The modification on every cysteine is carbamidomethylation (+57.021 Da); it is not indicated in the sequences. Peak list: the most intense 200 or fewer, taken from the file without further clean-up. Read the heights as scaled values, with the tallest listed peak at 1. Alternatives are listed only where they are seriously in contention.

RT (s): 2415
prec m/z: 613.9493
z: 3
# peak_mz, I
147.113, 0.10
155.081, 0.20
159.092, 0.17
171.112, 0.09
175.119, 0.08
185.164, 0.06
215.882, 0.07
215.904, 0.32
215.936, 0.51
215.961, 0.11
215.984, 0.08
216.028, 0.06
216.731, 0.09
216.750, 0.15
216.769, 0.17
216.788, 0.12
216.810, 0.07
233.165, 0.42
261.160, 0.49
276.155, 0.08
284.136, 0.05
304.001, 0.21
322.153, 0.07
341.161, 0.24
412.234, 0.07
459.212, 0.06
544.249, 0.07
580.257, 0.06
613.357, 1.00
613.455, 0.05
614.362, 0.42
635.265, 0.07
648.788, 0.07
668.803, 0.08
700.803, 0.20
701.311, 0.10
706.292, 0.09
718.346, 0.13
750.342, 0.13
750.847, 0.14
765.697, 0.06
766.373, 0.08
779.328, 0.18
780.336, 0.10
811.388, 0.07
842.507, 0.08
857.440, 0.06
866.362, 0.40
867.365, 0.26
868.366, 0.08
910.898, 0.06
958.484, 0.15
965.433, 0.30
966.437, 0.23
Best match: GPWVNQNDVSFHHM(+15.99)R
ID confidence: 0.90
Mods: oxidation on M14
Calculated monoisotopic mass: 1838.8271 Da
Error: -0.6 ppm
Share of listed intensity explained: 18%
Backbone bonds with an ion: 6 of 14
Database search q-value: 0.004
Protein: NADH dehydrogenase [ubiquinone] 1 alpha subcomplex subunit 10, mitochondrial (ndufa10, Q6PBM0)
Measured neutral mass: 1838.826 Da
Residues the ladder does not order: G1-P2, N5-H12
Fragment annotation: 155.081 (b2), 159.092 (immonium W), 175.119 (y1), 322.153 (y2), 341.161 (b3), 459.212 (y3), 635.265 (y10-NH3 2+), 700.803 (y11 2+), 718.346 (y12-CH4SO 2+), 750.342 (y12 2+), 750.847 (b13-H2O 2+), 766.373 (y6-CH4SO)

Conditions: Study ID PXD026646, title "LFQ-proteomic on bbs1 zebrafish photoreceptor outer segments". This sample is of Danio rerio origin. Recorded for this sample: material: photoreceptor outer segments (retina); genotype: bbs1 knockout; time: adult, 5 months; extract: sucrose gradient enriched outer segments. Proteins were digested with trypsin. Precursors were fragmented using HCD; instrument: Q Exactive HF.